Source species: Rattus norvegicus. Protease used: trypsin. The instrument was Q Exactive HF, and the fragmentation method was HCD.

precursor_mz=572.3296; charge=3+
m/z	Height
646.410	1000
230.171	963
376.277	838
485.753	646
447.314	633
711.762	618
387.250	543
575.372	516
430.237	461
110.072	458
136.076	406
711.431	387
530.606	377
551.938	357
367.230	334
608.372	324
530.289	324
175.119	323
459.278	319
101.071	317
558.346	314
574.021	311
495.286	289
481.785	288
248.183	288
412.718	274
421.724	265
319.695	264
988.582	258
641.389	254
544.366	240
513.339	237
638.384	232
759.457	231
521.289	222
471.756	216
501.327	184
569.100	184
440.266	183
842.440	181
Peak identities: 376.277 (y(1) +K(tmt)) | 447.314 (y(2) +A) | 575.372 (y(3) +Q) | 646.410 (y(4) +A) | 367.230 (b(1) +(tmt)-H) | 495.286 (b(2) +Q) | 608.372 (b(3) +I) | 842.440 (b(5) +SM(ox)) | 421.724 (b(5)++) | 485.753 (b(6)++ +Q) | 558.346 (y(3)-NH3) | 412.718 (b(5)-H2O++) | 101.071 (imm(Q)) | 110.072 (imm(H)) | 230.171 (whole tag)
Leading candidate: (tmt)-HQISM(ox)QVAQAK(tmt) (secure)
Chemical formula: C68[13C]8H129N19[15N]2O21S; Theoretical neutral mass: 1713.9602 Da; Precursor error: +4.0 ppm; Explained intensity: 49%; Bonds covered: 9 of 10; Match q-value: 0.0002; Observed mass: 1713.967 Da; Order taken from the database: S4-M5